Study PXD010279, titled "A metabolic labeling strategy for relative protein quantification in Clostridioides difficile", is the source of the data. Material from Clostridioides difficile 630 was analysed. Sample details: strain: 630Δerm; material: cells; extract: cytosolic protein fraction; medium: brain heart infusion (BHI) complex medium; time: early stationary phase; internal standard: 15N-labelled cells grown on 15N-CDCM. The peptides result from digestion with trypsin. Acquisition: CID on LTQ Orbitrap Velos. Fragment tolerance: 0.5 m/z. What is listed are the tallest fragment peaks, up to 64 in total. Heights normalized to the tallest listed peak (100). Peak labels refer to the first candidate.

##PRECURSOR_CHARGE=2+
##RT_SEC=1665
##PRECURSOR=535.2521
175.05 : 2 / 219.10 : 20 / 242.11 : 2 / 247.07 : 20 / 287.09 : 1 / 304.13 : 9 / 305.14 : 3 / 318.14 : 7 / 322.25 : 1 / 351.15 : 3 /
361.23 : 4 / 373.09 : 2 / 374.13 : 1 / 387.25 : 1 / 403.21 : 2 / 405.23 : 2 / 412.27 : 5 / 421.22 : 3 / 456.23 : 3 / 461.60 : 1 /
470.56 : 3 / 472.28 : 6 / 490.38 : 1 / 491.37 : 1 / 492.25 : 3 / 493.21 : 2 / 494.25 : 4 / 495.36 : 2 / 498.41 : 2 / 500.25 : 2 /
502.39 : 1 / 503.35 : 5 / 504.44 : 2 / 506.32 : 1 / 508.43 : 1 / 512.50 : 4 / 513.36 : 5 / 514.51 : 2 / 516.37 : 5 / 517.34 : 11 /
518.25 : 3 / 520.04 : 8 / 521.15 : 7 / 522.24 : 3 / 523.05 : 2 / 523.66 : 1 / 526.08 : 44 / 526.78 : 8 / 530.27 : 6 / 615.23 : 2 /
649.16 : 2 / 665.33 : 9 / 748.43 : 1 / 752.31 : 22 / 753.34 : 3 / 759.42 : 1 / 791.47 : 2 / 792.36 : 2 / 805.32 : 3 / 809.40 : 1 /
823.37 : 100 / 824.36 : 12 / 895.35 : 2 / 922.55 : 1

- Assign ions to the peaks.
  y1 +R: 175.05
y3 +VM(ox): 421.22
y5 +ED: 665.33
y6 +S: 752.31
y7 +A: 823.37
y7²⁺: 412.27
b2 +FV: 247.07
b3 +A: 318.14
b4 +S: 405.23
y2-H2O: 304.13
y7-H2O: 805.32
b5-H2O: 516.37
a2: 219.10
precursor-H2O²⁺: 526.08
y6 isotope: 753.34
y7 isotope: 824.36

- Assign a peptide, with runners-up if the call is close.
  #1 FVASEDVM(ox)R (0.99)